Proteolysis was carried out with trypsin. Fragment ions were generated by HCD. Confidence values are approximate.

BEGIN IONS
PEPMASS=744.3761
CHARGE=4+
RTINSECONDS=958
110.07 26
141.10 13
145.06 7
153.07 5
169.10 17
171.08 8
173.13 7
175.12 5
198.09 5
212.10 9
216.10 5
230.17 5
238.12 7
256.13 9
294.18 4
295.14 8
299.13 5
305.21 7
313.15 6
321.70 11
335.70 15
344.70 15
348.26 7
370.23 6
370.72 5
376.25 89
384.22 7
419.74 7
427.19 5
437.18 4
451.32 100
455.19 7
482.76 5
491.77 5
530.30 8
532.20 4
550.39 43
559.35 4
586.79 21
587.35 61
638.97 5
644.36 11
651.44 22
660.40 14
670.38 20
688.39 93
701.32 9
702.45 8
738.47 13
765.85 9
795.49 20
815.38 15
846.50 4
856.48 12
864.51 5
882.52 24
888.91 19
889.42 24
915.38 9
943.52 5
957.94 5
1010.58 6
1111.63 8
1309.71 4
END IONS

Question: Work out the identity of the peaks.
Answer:
451.32  y1
550.39  y2
651.44  y3
738.47  y4
795.49  y5
882.52  y6
1010.58  y7
1111.63  y8
376.25  b1
587.35  b3
688.39  b4
856.48  b6
943.52  b7
864.51  y6-H2O
670.38  b4-H2O
348.26  a1
559.35  a3
660.40  a4
141.10  int. PA-CO
145.06  int. SG
169.10  int. PA
198.09  int. NT-H2O
212.10  int. PN
216.10  int. NT
238.12  int. PAS-H2O
256.13  int. PAS
295.14  int. PNT-H2O
313.15  int. PNT
305.21  tag ion

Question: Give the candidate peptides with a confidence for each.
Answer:
1. [+304.2071]-APNTPASGANGDGSM[+15.9949]SQTQSGSTVK[+304.2071] | very likely

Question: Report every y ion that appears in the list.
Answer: y1, y2, y3, y4, y5, y6, y7 and y8.

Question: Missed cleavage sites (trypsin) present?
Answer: None were missed.